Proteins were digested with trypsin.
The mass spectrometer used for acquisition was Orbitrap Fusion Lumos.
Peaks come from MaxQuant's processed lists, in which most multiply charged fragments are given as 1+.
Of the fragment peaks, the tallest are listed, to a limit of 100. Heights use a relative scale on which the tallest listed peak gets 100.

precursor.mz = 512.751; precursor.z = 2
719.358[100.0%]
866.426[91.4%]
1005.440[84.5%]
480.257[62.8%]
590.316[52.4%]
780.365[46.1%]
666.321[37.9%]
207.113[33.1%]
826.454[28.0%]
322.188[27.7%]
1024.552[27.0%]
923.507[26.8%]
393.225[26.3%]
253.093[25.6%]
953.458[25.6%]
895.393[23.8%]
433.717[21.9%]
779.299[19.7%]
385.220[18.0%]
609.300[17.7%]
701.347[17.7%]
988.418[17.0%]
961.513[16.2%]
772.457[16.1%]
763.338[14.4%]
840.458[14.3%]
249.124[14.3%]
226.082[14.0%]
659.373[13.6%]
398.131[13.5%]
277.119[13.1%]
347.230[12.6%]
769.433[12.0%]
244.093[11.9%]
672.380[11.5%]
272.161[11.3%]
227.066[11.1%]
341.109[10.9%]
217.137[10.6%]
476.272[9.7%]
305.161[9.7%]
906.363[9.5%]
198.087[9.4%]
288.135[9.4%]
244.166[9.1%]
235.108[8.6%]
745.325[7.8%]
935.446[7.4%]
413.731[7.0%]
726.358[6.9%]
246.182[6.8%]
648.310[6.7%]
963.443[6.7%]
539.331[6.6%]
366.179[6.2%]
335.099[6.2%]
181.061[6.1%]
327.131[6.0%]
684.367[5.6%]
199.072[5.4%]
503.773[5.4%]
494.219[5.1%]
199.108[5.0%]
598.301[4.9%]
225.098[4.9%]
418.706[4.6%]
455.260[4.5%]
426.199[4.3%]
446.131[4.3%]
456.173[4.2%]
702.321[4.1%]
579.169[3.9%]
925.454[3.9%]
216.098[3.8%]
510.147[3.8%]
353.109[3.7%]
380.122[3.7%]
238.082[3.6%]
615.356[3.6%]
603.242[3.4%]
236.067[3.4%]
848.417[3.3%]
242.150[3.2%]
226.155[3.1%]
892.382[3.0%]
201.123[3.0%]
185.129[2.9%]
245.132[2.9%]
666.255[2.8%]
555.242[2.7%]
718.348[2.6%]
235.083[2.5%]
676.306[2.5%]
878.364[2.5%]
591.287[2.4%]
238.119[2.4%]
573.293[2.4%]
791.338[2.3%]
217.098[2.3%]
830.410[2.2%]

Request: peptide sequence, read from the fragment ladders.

The precursor, m/z 512.751 with charge state 2+, has neutral mass 1023.487 Da.

y ions read from the C-terminal end; the starting point is water plus a proton (19.018):
y2 246.182: +227.164 = a gap consistent with K + V
y3 347.230: +101.048 = T
y4 476.272: +129.042 = E
y5 590.316: +114.044 = N
y6 719.358: +129.042 = E
y7 866.426: +147.068 = F
y8 953.458: +87.032 = S
Remaining mass between the last y ion and MH+: 71.04 = A

Together the steps give ASFENET[227.164 Da], with each open stretch written as its mass.

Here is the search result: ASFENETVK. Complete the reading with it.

VK accounts for the 227.164 gap (calc. 227.163).
Calculated mass 1023.487 Da; observed 1023.487 Da.

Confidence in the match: 99%
Identified fragments:
246.182	y2
288.135	b3-H2O
347.230	y3
433.717	y7^2
476.272	y4
573.293	y5-NH3
590.316	y5
701.347	y6-H2O
719.358	y6
848.417	y7-H2O
866.426	y7
935.446	y8-H2O
953.458	y8